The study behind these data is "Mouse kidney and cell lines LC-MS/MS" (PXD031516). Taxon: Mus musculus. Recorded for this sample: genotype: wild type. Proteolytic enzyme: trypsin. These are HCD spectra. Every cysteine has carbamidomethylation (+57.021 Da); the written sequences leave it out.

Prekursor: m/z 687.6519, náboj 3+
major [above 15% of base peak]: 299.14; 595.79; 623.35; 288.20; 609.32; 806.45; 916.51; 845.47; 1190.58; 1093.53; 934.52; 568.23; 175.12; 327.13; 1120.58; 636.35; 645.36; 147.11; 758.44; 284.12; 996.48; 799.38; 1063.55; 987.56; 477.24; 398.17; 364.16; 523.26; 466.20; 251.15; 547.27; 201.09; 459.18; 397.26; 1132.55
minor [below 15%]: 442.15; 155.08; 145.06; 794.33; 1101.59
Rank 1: YYAELCAPPGNSDPEHLK
Probability: 90%
Chemical formula: C91H133N23O30S
Precursor error: +1.4 ppm
Backbone bonds with an ion: 8 of 17
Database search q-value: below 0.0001
From protein: Phosphopentomutase (Pgm2, Q7TSV4)
Protein's organism: Mus musculus
Neutral mass: 2059.934 Da
Order not fixed by the main ion series: E4-A7, G10-D13, P14-E15, H16-L17
Annotation: 147.11 [y1]; 299.14 [a2]; 327.13 [b2]; 397.26 [y3]; 398.17 [b3]; 547.27 [y10(2+)]; 568.23 [internal-PPGNSD]; 595.79 [y11(2+)]; 623.35 [y5]; 996.48 [y9]; 1093.53 [y10]; 1190.58 [y11]
Probable second peptide in the scan: TGPGEQGLLNAYR (2+, m/z 688.35): 175.12 [y1]; 523.26 [y4]; 636.35 [y5]; 806.45 [y7]; 934.52 [y8]; 1120.58 [y10]